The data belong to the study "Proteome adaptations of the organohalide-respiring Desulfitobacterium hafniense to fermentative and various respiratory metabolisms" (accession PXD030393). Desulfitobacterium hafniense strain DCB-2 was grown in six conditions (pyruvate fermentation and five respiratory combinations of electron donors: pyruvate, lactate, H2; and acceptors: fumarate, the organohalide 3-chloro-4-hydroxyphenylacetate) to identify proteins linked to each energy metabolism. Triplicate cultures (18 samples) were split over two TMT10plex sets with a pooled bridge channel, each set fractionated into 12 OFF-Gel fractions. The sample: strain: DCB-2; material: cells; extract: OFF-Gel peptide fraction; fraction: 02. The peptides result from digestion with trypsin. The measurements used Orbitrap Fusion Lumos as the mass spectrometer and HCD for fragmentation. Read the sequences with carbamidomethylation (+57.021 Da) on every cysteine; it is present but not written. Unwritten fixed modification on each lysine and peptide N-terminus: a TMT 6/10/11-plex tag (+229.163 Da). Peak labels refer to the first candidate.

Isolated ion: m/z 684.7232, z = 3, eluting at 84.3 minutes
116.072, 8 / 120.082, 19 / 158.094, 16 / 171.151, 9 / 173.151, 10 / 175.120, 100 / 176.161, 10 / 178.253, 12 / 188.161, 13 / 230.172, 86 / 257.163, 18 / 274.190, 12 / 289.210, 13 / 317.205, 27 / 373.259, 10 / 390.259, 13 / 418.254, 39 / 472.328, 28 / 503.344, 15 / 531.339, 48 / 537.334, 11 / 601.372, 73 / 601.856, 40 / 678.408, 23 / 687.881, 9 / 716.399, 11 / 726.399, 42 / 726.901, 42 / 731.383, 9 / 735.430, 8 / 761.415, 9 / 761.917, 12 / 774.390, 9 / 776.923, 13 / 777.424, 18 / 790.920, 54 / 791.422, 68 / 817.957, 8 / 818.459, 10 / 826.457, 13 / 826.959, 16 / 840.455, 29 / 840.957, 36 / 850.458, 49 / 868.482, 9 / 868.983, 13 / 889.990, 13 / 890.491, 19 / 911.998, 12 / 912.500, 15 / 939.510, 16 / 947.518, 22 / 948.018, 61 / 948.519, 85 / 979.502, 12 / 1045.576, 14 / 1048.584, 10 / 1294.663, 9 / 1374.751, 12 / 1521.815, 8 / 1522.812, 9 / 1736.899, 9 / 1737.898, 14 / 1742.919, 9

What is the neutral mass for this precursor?
That works out to 2051.148 Da: (m/z − 1.00728) × 3.

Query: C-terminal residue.
Arginine [R].

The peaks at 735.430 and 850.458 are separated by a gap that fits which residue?
A gap of 115.028 fits aspartate (D), residue mass 115.027.

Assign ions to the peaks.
[(175.120, "y1"), (230.172, "intact tag"), (601.372, "y5"), (791.422, "b10++ isotope"), (790.920, "b10++"), (850.458, "b6"), (531.339, "b3"), (726.901, "b9++ isotope"), (726.399, "b9++"), (601.856, "y8++"), (418.254, "b2"), (840.957, "b11++ isotope"), (840.455, "b11++"), (472.328, "y4"), (317.205, "b1"), (678.408, "b4"), (890.491, "b12++ isotope"), (120.082, "F immonium"), (257.163, "y2-NH3"), (158.094, "y1-NH3"), (503.344, "a3"), (289.210, "a1"), (868.983, "y13++ isotope"), (390.259, "a2"), (889.990, "b12++"), (979.502, "b7"), (274.190, "y2"), (1374.751, "y10"), (761.917, "y11++ isotope"), (537.334, "y7++"), (716.399, "y6"), (373.259, "y3"), (818.459, "y12++ isotope"), (687.881, "y10++"), (761.415, "y11++"), (868.482, "y13++"), (1522.812, "y11 isotope"), (731.383, "internal EKDE"), (817.957, "y12++"), (1521.815, "y11"), (735.430, "b5")]

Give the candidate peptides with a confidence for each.
STLFGDEKDEVVVR
Probability: 99%
Alternatives: none found

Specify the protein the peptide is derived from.
Arginine--tRNA ligase (argS, B8FZ89), residues 299 to 312.